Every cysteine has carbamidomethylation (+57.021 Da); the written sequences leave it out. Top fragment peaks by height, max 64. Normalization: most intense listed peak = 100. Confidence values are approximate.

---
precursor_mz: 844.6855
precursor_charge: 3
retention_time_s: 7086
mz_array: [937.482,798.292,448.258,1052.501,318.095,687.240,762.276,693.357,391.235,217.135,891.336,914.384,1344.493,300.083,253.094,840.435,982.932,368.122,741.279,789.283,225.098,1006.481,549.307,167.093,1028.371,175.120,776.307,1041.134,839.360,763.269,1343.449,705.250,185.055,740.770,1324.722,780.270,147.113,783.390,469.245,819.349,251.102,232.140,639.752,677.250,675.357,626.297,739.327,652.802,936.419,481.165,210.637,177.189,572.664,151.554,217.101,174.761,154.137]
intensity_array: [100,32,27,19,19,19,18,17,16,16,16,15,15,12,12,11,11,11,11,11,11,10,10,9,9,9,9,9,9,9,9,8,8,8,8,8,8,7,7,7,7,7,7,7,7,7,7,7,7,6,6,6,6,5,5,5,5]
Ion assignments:
m/z 147.11: y1
m/z 391.24: y3
m/z 448.26: y4
m/z 549.31: y5
m/z 693.36: y7
m/z 840.44: y8
m/z 937.48: y9
m/z 469.25: y9^2+
m/z 1052.50: y10
m/z 652.80: y12^2+
m/z 982.93: y18^2+
m/z 318.10: b3
m/z 481.17: b4
m/z 705.25: b6
m/z 762.28: b7
m/z 740.77: b13^2+
m/z 798.29: b14^2+
m/z 675.36: y7-H2O
m/z 185.06: b2-H2O
m/z 300.08: b3-H2O
m/z 687.24: b6-H2O
m/z 891.34: b8-H2O
m/z 789.28: b14-H2O^2+
m/z 225.10: internal SH
m/z 251.10: internal YS
m/z 253.09: internal DH
m/z 368.12: internal DDH
m/z 741.28: b13^2+ iso1
Leading candidate: DSDYSHGFGFDDHDPFGSTGPFK - 0.99
PTMs: none
Elemental formula: C114H146N28O39
Theoretical neutral mass: 2531.0302 Da
Error: +1.8 ppm
Matched intensity: 65%
Precursor neutral mass: 2531.035 Da

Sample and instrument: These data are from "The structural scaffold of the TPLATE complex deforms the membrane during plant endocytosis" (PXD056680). The origin of the sample is Arabidopsis thaliana. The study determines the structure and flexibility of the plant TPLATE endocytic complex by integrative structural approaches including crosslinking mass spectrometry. Digestion of the proteins employed trypsin.